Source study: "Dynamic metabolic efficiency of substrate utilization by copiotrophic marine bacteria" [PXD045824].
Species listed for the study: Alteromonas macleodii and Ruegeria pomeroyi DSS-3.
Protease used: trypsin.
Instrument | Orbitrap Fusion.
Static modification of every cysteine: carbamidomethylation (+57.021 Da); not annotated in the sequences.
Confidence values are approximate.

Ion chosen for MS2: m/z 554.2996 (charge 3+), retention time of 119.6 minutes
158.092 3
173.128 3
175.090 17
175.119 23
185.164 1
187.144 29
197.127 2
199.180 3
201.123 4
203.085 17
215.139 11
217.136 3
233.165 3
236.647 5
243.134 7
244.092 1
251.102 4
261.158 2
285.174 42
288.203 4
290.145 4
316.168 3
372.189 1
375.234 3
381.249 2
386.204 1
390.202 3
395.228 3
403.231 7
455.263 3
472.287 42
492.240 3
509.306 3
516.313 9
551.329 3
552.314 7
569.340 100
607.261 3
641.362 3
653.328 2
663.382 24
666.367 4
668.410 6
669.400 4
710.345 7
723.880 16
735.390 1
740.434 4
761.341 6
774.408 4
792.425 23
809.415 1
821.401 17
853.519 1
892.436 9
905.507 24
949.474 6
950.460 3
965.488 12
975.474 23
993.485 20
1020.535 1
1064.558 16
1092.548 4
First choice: TLDQLIDATVPPSIR, carrying a sodium ion in place of a proton (+21.982 Da) at an undetermined site 0.90
Source protein: Glycine dehydrogenase (decarboxylating) (gcvP, Q5LLG8)
Peak assignments: y1-NH3 158.092, TV-CO internal 173.128, y1 175.119, a2 187.144, b2-H2O 197.127, TV internal 201.123, b2 215.139, y4++ 236.647, DQ internal 244.092, ID(na) internal 251.102, y5++ 285.174, y2 288.203, y3 375.234, TVPP internal 395.228, y4-NH3 455.263, y4 472.287, QLID(na) internal 492.240, y5-H2O 551.329, y5-NH3 552.314, y5 569.340, y12++ 666.367, y6 668.410, y13++ 723.880, b7 821.401, b8 892.436, a9 965.488, b9-H2O 975.474, b9 993.485, a10 1064.558, b10 1092.548